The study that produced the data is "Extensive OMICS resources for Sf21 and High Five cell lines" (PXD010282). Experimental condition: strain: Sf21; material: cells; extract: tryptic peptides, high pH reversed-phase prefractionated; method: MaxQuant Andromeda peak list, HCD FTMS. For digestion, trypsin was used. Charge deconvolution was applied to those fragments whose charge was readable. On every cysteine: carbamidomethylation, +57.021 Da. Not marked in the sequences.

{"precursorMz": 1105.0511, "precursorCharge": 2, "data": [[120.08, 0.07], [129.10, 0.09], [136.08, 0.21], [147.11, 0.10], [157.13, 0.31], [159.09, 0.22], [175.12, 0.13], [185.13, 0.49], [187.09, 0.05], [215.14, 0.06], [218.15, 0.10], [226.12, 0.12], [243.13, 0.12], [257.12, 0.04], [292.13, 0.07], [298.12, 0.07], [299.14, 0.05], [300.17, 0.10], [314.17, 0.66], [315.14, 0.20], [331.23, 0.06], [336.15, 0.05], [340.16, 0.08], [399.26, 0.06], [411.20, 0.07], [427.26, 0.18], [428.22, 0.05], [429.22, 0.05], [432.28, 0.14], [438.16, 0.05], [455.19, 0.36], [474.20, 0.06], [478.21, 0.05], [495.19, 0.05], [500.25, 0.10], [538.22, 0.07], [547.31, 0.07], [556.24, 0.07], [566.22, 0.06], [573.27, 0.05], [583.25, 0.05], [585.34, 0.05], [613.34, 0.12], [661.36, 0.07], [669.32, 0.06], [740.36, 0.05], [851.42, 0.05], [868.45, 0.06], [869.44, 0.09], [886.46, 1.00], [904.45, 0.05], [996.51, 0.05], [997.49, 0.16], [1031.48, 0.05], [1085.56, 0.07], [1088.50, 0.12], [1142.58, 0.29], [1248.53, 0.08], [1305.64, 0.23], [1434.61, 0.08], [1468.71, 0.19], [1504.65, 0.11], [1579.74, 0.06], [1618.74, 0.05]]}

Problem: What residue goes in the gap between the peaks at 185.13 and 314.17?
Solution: The separation is 129.04, consistent with glutamate (E) at residue mass 129.04.

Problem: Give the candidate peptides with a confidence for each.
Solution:
* AIELWQYYGAQPQNDTLAK | very strong

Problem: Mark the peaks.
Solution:
mz,ion
129.10,y1-H2O+
136.08,imm(Y)
147.11,y1+
157.13,a2+
159.09,imm(W)
185.13,b2+
215.14,TL internal
218.15,y2+
226.12,QP internal
243.13,IE internal
257.12,GAQ internal
292.13,QY internal
300.17,LW internal
314.17,b3+
315.14,WQ internal
331.23,y3+
340.16,PQN internal
399.26,a4+
411.20,ELW-H2O internal
427.26,b4+
429.22,ELW internal
432.28,y4+
455.19,PQND internal
478.21,WQY internal
547.31,y5+
556.24,PQNDT internal
585.34,a5+
613.34,b5+
669.32,PQNDTL internal
868.45,y8-H2O+
869.44,y8-NH3+
886.46,y8+
904.45,b7+
996.51,y9-H2O+
997.49,y9-NH3+
1085.56,y10+
1142.58,y11+
1305.64,y12+
1468.71,y13+
1579.74,y14-NH3+

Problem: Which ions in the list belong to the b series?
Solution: b2, b3, b4, b5 and b7.

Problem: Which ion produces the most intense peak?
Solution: For m/z 886.46, the assignment is y8+: the last 8 residues (PQNDTLAK), charge 1+.

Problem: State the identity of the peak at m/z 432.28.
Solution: m/z 432.28 = y4+; the last 4 residues (TLAK), charge 1+.

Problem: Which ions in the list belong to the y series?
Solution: y1, y2, y3, y4, y5, y8, y10, y11, y12 and y13.